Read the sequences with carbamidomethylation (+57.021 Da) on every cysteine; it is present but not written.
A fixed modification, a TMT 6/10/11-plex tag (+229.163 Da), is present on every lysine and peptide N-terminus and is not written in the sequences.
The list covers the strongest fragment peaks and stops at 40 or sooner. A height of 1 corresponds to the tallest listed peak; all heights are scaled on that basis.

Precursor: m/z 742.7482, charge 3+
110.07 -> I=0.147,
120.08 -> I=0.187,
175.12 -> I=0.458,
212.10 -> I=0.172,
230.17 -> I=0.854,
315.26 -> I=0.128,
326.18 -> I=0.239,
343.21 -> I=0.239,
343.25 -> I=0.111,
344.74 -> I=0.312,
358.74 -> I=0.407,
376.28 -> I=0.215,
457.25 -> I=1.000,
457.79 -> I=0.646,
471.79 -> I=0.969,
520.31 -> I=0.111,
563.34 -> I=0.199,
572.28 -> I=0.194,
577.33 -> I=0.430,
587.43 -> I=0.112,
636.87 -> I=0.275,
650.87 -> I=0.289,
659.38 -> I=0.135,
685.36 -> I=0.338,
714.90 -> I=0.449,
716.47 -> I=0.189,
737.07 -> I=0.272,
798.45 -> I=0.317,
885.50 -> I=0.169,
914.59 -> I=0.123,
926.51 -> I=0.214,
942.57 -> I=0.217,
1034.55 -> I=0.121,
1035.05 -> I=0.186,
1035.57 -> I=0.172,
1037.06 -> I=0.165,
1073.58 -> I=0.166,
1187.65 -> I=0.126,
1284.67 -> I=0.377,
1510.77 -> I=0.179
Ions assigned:
ion	m/z
imm F	120.08
y1+	175.12
internal PN	212.10
tag ion	230.17
y3-NH3+	326.18
y3+	343.21
b2++	358.74
y4+	457.25
b4++	471.79
b5++	520.31
y5+	572.28
b6++	577.33
b1+	587.43
b7++	650.87
y6+	685.36
b8++	714.90
b2+	716.47
parent-NH3+++	737.07
y7+	798.45
b11++	885.50
y8+	926.51
b4+	942.57
y9+	1073.58
y11+	1284.67
y13+	1510.77
Suggested sequence: KEPEPNFQLLDNPAR [very strong, 99%]
Mods: only the fixed ones
Formula: C94[13C]8H162N24[15N]2O29
Monoisotopic mass: 2225.2210 Da
Precursor mass error: +0.8 ppm
Intensity explained: 74%
Bonds covered: 12 of 14
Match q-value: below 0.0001
Stretches of unproven order: P3-E4, P13-A14

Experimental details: Derived from Rattus norvegicus. Experimental condition: strain: INS-1E; material: cell lysate; medium: Krebs-Ringer bicarbonate HEPES buffer; multiplexed conditions: high glucose 16.7 mM and low glucose 2.5 mM at 5, 30 and 60 min. Protease for the digest: trypsin. Analysis was carried out on LTQ Orbitrap Elite.